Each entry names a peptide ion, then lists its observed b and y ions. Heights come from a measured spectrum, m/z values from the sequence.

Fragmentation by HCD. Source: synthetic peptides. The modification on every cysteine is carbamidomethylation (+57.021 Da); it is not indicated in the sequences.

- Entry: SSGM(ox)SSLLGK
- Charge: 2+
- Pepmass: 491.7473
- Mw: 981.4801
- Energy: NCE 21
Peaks
peak 147.113 / 16 "y1"
peak 175.071 / 61 "b2"
peak 204.134 / 81 "y2"
peak 317.218 / 29 "y3"
peak 376.205 / 10 "y7++"
peak 379.128 / 19 "b4"
peak 404.715 / 35 "y8++"
peak 430.302 / 6 "y4"
peak 448.231 / 45 "y9++"
peak 517.334 / 10 "y5"
peak 604.366 / 35 "y6"
peak 666.276 / 6 "b7"
peak 751.402 / 13 "y7"
peak 779.360 / 23 "b8"
peak 808.423 / 100 "y8"
peak 836.382 / 3 "b9"
$$$$

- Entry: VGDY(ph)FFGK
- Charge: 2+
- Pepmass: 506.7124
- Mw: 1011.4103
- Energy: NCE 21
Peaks
peak 147.113 / 4 "y1"
peak 157.097 / 20 "b2"
peak 204.134 / 12 "y2"
peak 272.124 / 6 "b3"
peak 351.203 / 6 "y3"
peak 428.667 / 5 "y6++"
peak 457.178 / 23 "y7++"
peak 498.271 / 6 "y4"
peak 515.154 / 4 "b4"
peak 662.222 / 4 "b5"
peak 741.301 / 9 "y5"
peak 809.291 / 5 "b6"
peak 856.328 / 37 "y6"
peak 866.312 / 2 "b7"
peak 913.349 / 100 "y7"
$$$$

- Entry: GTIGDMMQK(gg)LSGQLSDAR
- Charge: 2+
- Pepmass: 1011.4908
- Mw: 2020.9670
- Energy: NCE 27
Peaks
peak 175.119 / 15 "y1"
peak 246.156 / 50 "y2"
peak 361.183 / 10 "y3"
peak 448.215 / 32 "y4"
peak 561.299 / 34 "y5"
peak 575.249 / 11 "b6"
peak 689.358 / 11 "y6"
peak 706.290 / 18 "b7"
peak 724.370 / 14 "y12++"
peak 746.379 / 56 "y7"
peak 833.411 / 100 "y8"
peak 875.914 / 50 "y15++"
peak 946.495 / 95 "y9"
peak 982.980 / 13 "y17++"
peak 1076.486 / 37 "b9"
peak 1188.633 / 61 "y10"
peak 1189.570 / 56 "b10"
peak 1276.602 / 19 "b11"
peak 1316.692 / 54 "y11"
peak 1578.773 / 15 "y13"
$$$$

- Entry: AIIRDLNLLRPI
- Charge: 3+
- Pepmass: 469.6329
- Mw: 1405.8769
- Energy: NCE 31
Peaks
peak 185.128 / 26 "b2"
peak 229.155 / 15 "y2"
peak 385.256 / 17 "y3"
peak 498.340 / 52 "y4"
peak 555.343 / 18 "y9++"
peak 569.341 / 9 "b5"
peak 611.424 / 24 "y5"
peak 611.885 / 100 "y10++"
peak 668.427 / 15 "y11++"
peak 682.425 / 9 "b6"
peak 725.467 / 11 "y6"
peak 796.468 / 25 "b7"
$$$$

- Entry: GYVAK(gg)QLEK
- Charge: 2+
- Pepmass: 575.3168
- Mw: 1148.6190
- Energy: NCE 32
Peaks
peak 147.113 / 11 "y1"
peak 221.092 / 49 "b2"
peak 276.155 / 9 "y2"
peak 320.160 / 18 "b3"
peak 380.222 / 3 "y5++"
peak 389.239 / 7 "y3"
peak 391.198 / 3 "b4"
peak 415.740 / 6 "y6++"
peak 465.274 / 15 "y7++"
peak 517.298 / 15 "y4"
peak 546.806 / 3 "y8++"
peak 633.336 / 3 "b5"
peak 759.436 / 38 "y5"
peak 761.394 / 1 "b6"
peak 830.473 / 100 "y6"
peak 874.478 / 2 "b7"
peak 929.541 / 46 "y7"
$$$$

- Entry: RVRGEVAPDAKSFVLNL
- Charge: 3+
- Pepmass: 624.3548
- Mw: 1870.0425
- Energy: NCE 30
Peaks
peak 132.102 / 18 "y1"
peak 206.643 / 3 "b3++"
peak 246.145 / 51 "y2"
peak 299.675 / 9 "b5++"
peak 349.209 / 4 "b6++"
peak 359.229 / 15 "y3"
peak 384.727 / 17 "b7++"
peak 458.297 / 3 "y4"
peak 490.767 / 100 "b9++"
peak 526.286 / 36 "b10++"
peak 590.333 / 80 "b11++"
peak 605.366 / 2 "y5"
peak 633.849 / 13 "b12++"
peak 697.410 / 4 "b6"
peak 707.383 / 36 "b13++"
peak 756.918 / 80 "b14++"
peak 768.448 / 4 "b7"
peak 813.460 / 69 "b15++"
peak 870.481 / 8 "b16++"
peak 891.530 / 6 "y8"
peak 980.527 / 6 "b9"
$$$$

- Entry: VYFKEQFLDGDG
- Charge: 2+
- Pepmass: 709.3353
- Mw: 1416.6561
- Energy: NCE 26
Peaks
peak 191.066 / 33 "y2"
peak 248.088 / 20 "y3"
peak 263.139 / 73 "b2"
peak 363.115 / 37 "y4"
peak 398.205 / 2 "b6++"
peak 410.207 / 10 "b3"
peak 471.740 / 7 "b7++"
peak 476.199 / 20 "y5"
peak 528.282 / 3 "b8++"
peak 538.302 / 4 "b4"
peak 578.269 / 5 "y10++"
peak 585.795 / 7 "b9++"
peak 614.306 / 2 "b10++"
peak 623.267 / 19 "y6"
peak 659.801 / 6 "y11++"
peak 667.345 / 13 "b5"
peak 671.819 / 4 "b11++"
peak 751.326 / 5 "y7"
peak 795.404 / 31 "b6"
peak 880.368 / 5 "y8"
peak 942.472 / 47 "b7"
peak 1008.463 / 28 "y9"
peak 1055.556 / 46 "b8"
peak 1155.532 / 100 "y10"
peak 1170.583 / 28 "b9"
peak 1227.604 / 10 "b10"
peak 1318.595 / 15 "y11"
$$$$

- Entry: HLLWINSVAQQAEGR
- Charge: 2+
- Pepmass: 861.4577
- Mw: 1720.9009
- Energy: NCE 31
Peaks
peak 175.119 / 3 "y1"
peak 232.140 / 9 "y2"
peak 251.150 / 89 "b2"
peak 361.183 / 3 "y3"
peak 364.234 / 31 "b3"
peak 432.220 / 3 "y4"
peak 550.314 / 16 "b4"
peak 560.279 / 3 "y5"
peak 663.398 / 11 "b5"
peak 688.337 / 7 "y6"
peak 759.374 / 18 "y7"
peak 777.441 / 4 "b6"
peak 858.443 / 10 "y8"
peak 864.473 / 2 "b7"
peak 945.475 / 18 "y9"
peak 1034.578 / 3 "b9"
peak 1059.518 / 61 "y10"
peak 1172.602 / 53 "y11"
peak 1358.681 / 71 "y12"
peak 1471.765 / 100 "y13"
peak 1584.849 / 17 "y14"
$$$$

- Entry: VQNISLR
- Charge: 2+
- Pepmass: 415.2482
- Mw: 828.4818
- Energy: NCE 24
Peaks
peak 175.119 / 11 "y1"
peak 228.134 / 31 "b2"
peak 288.203 / 3 "y2"
peak 342.177 / 5 "b3"
peak 365.714 / 7 "y6++"
peak 375.235 / 17 "y3"
peak 455.261 / 1 "b4"
peak 488.319 / 12 "y4"
peak 602.362 / 100 "y5"
peak 730.421 / 15 "y6"
$$$$

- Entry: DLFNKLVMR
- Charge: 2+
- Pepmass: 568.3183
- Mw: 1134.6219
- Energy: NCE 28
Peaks
peak 175.119 / 65 "y1"
peak 229.118 / 50 "b2"
peak 306.159 / 9 "y2"
peak 376.187 / 12 "b3"
peak 380.729 / 18 "y6++"
peak 405.228 / 29 "y3"
peak 454.263 / 100 "y7++"
peak 490.230 / 9 "b4"
peak 510.805 / 69 "y8++"
peak 518.312 / 57 "y4"
peak 646.407 / 38 "y5"
peak 731.409 / 10 "b6"
peak 760.450 / 75 "y6"
peak 907.518 / 63 "y7"
$$$$

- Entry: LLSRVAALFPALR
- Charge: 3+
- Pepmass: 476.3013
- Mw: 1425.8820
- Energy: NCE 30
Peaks
peak 175.119 / 8 "y1"
peak 227.175 / 2 "b2"
peak 228.650 / 30 "y4++"
peak 288.203 / 3 "y2"
peak 302.184 / 6 "y5++"
peak 356.229 / 3 "b7++"
peak 359.240 / 11 "y3"
peak 456.293 / 100 "y4"
peak 470.309 / 1 "b4"
peak 600.864 / 33 "y11++"
peak 603.361 / 20 "y5"
peak 640.414 / 3 "b6"
peak 657.406 / 15 "y12++"
peak 711.451 / 35 "b7"
peak 716.445 / 4 "y6"
peak 787.482 / 2 "y7"
peak 824.535 / 51 "b8"
peak 858.520 / 4 "y8"
peak 971.604 / 9 "b9"
$$$$